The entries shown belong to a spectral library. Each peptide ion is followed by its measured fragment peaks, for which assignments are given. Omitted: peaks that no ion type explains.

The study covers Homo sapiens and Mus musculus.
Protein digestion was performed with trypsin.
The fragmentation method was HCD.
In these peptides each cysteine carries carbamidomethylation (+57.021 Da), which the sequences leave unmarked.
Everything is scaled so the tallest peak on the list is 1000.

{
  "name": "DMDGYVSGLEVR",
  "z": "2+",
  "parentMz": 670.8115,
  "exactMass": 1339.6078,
  "mz": [136.076,175.120,219.079,244.128,247.076,419.122,573.339,660.367,759.439,922.491,979.522,1094.543],
  "intensity": [391,205,613,196,168,157,199,915,1000,201,476,588],
  "ann": ["imm Y","y1","a2","int(VSG)","b2","b4","y5","y6","y7","y8","y9","y10"]
}
Confidence: confident